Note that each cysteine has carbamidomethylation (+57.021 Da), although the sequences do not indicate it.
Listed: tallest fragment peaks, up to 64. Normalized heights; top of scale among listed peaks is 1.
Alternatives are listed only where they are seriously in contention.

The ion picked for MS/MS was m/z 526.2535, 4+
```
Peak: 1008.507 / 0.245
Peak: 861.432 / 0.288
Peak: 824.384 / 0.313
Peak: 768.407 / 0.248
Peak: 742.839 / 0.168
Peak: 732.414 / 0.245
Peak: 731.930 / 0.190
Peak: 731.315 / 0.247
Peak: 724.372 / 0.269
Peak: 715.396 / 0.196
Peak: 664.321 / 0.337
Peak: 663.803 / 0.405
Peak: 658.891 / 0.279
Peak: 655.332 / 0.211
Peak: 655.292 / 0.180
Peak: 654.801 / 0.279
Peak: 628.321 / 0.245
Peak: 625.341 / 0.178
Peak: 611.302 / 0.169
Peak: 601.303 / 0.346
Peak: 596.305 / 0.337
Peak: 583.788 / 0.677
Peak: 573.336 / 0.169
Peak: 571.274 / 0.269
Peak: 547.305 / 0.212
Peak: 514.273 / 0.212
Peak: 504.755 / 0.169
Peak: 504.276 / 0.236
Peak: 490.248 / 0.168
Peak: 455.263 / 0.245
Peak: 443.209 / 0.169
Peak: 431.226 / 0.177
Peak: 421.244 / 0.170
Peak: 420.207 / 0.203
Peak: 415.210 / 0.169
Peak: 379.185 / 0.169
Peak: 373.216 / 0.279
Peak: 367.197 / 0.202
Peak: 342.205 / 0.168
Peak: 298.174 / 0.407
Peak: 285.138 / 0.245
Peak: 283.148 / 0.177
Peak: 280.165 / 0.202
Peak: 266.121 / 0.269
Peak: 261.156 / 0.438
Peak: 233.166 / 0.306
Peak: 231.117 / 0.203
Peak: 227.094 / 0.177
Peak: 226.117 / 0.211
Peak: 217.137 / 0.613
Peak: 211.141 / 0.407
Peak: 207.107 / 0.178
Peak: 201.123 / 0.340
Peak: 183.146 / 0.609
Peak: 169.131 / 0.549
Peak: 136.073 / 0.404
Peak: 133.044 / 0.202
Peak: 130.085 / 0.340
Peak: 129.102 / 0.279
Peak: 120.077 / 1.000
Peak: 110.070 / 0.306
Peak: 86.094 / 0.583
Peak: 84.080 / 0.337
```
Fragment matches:
y2 +NK: 261.156
y5 +ATY: 596.305
y6 +Q: 724.372
y7 +H: 861.432
y7++: 431.226
y8 +F: 1008.507
y8++: 504.755
y10++ +SA: 583.788
y11++ +C: 663.803
y14++ +SSF: 824.384
b4: 455.263
y1-H2O: 129.102
y1-NH3: 130.085
y11-H2O++: 654.801
y11-NH3++: 655.292
a2: 217.137
internal SAFH: 443.209
immonium L/I: 86.094
immonium H: 110.070
immonium C(cam): 133.044
immonium Y: 136.073
Proposed sequence: LMPLSSFCSAFHQATYNK
Certainty: 90%
Competing matches: none close
Calculated monoisotopic mass: 2100.9761 Da
Mass error: +4.2 ppm
Intensity explained: 38%
Backbone bonds with an ion: 8 of 17
Protein: DNA (cytosine-5)-methyltransferase 3A (DNMT3A, Q9Y6K1)
Precursor neutral mass: 2100.985 Da
Residues whose order the peaks leave open: L1-L4, S5-F7, S9-A10, A14-Y16, N17-K18

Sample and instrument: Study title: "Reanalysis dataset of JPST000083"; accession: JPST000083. The analysed material came from Homo sapiens. Digestion: trypsin. Tandem mass spectra were obtained on TripleTOF 5600.